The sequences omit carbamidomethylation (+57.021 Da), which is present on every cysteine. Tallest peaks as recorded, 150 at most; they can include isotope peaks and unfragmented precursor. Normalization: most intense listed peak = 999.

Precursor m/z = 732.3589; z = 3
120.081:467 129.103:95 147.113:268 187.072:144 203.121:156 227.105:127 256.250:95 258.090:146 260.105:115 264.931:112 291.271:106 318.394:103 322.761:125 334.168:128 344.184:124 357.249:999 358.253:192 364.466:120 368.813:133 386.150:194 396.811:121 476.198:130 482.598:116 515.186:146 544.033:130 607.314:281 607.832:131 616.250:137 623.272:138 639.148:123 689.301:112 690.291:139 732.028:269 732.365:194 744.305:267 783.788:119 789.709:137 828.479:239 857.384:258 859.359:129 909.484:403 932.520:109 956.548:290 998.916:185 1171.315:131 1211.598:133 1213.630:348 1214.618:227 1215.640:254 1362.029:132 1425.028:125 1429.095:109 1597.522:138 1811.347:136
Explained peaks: 147.113: y1+ +K, 357.249: y3+ +PL, 828.479: y7+, 956.548: y8+ +Q, 1213.630: y10+ +PC, 607.314: y10++, 129.103: y1-H2O+, 689.301: b6-H2O+, 690.291: b6-NH3+, 203.121: a2+, 386.150: internal QPC, 120.081: Imm-F, 358.253: y3+ iso1
Assignment: VMQNFSFQPCQETQIPLK (confidence 0.90)
Modified residues: only the fixed ones | Calculated mass: 2194.0551 Da | Error: -0.1 ppm | Explained intensity: 38% | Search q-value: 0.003 | Measured neutral mass: 2194.055 Da | Stretches of unproven order: V1-Q8, P9-C10, E12-I15, P16-L17

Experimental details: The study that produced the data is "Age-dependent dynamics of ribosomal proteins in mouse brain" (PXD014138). The sample was obtained from Mus musculus. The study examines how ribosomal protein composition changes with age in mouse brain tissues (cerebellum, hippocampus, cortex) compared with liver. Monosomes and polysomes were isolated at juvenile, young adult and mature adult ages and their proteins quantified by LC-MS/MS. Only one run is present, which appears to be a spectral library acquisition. The sample: strain: CD-1 IGS. The peptides result from digestion with trypsin. MS/MS acquired on Orbitrap Fusion.